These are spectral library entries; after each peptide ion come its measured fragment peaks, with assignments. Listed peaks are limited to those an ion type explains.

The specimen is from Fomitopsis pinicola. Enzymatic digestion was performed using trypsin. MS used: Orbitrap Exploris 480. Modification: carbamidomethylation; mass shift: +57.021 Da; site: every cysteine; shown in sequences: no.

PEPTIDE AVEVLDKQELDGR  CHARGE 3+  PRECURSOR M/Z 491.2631
143.118   100 (a2)
158.093   2 (y1-NH3)
171.113   39 (b2)
175.119   3 (y1)
201.124   33 (internal VE-CO)
211.109   3 (internal VE-H2O)
215.115   2 (y2-NH3)
229.119   20 (internal VE)
232.141   44 (y2)
244.131   8 (internal DK)
300.156   9 (b3)
328.187   4 (internal VEV)
347.168   7 (y3)
357.216   2 (internal LDK)
423.227   14 (y7 2+)
460.252   10 (y4)
471.736   2 (y8-H2O 2+)
472.232   3 (y8-NH3 2+)
480.741   12 (y8 2+)
528.284   4 (y9-H2O 2+)
528.772   3 (y9-NH3 2+)
537.285   12 (y9 2+)
586.815   12 (y10 2+)
589.294   17 (y5)
642.333   11 (y11-H2O 2+)
651.335   13 (y11 2+)
699.345   3 (y6-H2O)
700.326   6 (y6-NH3)
717.354   27 (y6)
845.447   12 (y7)
960.479   21 (y8)
1073.563   14 (y9)
Match confidence: high, 99%

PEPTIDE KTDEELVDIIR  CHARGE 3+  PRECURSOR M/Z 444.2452
175.119   27 (y1)
271.177   12 (y2-NH3)
288.203   19 (y2)
401.284   28 (y3)
516.313   100 (y4)
585.249   9 (b5-H2O)
603.262   31 (b5)
615.379   40 (y5)
688.352   13 (a6)
698.333   11 (b6-H2O)
716.343   33 (b6)
728.458   8 (y6)
Match confidence: high, 99%

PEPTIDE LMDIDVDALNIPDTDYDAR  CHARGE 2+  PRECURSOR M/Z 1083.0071
246.157   33 (y2)
360.159   38 (b3)
588.269   14 (b5)
740.327   15 (y6)
952.397   100 (y8)
1065.485   26 (y9)
1179.527   32 (y10)
1478.683   24 (y13)
1692.773   14 (y15)
Match confidence: high, 99%

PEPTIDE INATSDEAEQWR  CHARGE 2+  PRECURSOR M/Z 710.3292
175.120   31 (y1)
211.109   38 (b2-NH3)
228.134   79 (b2)
689.333   42 (y5)
933.410   43 (y7)
1020.446   100 (y8)
1121.485   80 (y9)
1192.521   56 (y10)
Match confidence: high, 99%

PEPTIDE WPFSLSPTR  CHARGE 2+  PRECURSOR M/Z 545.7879
120.081   24 (Imm-F)
159.092   85 (Imm-W)
173.129   28 (internal SL-CO)
175.120   20 (y1)
183.114   11 (internal SL-H2O)
201.124   11 (internal SL)
217.134   36 (internal PF-CO)
245.129   18 (internal PF)
373.218   17 (y3)
452.751   21 (y8 2+)
460.252   21 (y4)
573.339   21 (y5)
660.368   100 (y6)
807.439   72 (y7)
904.491   91 (y8)
Match confidence: high, 99%